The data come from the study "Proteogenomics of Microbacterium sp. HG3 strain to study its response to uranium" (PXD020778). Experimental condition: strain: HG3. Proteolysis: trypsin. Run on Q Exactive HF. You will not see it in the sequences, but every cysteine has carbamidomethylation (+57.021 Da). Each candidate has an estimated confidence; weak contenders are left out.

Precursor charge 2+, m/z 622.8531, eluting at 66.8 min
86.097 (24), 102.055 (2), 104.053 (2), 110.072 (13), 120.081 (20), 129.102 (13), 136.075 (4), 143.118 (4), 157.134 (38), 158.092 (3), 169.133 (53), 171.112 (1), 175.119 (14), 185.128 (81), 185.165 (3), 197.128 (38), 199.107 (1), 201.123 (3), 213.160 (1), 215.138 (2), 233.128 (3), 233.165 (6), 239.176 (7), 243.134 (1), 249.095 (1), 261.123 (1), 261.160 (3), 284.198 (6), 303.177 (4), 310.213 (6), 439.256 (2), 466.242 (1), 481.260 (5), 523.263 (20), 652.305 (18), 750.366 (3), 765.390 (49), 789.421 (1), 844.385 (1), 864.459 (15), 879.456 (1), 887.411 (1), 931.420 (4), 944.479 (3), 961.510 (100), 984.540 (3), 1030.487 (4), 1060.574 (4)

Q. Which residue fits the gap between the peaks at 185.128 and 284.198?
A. Between the peaks lies a gap of 99.070, matching valine (V), for which the residue mass is 99.068.

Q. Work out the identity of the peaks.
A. 86.097 = L/I immonium, 102.055 = E immonium, 136.075 = Y immonium, 157.134 = a2, 158.092 = y1-NH3, 169.133 = internal VP-CO, 175.119 = y1, 185.128 = b2, 185.165 = internal LV-CO, 197.128 = internal VP, 213.160 = internal LV, 215.138 = internal LE-CO, 243.134 = internal LE, 284.198 = b3, 303.177 = y2, 310.213 = internal LVP, 439.256 = internal PVLE, 466.242 = y3, 481.260 = y8 2+, 523.263 = y4, 652.305 = y5, 765.390 = y6, 864.459 = y7, 944.479 = y8-NH3, 961.510 = y8, 1060.574 = y9

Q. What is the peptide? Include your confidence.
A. {"ALVPVLEGYQR": "very high"}